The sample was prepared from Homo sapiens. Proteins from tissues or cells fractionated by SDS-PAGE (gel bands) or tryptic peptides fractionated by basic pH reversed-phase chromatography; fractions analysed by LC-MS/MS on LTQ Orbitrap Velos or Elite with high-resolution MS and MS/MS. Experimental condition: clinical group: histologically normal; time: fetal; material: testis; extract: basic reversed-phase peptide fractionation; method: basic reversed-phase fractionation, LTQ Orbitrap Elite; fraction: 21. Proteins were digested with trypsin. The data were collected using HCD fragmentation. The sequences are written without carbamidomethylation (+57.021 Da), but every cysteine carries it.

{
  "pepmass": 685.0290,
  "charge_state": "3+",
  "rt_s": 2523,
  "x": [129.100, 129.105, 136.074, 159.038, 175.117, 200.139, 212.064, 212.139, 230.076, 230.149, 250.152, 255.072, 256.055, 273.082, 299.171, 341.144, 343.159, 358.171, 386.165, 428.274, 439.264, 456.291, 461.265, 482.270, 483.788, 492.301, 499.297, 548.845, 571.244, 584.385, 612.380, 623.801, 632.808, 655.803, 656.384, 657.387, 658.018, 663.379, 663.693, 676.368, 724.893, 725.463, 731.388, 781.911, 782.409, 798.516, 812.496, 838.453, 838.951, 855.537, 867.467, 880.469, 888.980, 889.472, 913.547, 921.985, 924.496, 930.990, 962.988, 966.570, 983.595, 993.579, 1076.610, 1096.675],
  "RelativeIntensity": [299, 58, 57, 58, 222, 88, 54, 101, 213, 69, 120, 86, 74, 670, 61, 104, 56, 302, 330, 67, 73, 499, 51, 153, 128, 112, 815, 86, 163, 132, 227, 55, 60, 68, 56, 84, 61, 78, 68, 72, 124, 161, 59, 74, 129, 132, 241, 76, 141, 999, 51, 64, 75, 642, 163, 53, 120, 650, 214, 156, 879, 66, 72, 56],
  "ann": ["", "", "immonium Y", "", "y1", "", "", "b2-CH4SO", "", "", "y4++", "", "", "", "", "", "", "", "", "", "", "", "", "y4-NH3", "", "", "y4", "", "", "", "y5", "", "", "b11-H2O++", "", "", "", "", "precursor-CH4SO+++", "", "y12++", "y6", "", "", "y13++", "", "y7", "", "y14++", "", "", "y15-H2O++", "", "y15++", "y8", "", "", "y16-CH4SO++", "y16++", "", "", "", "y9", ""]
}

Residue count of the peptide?
Residue count: 17.

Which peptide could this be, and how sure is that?
KM(ox)TLDRSEYTSLIPNLR (prob. 0.99)

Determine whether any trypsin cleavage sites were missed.
Yes, 2: after K1 and R6.

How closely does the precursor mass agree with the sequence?
Against the calculated m/z of 685.0297, the error is -1.1 ppm.

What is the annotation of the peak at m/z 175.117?
m/z 175.117 is y1: the last residue (R), charge 1+.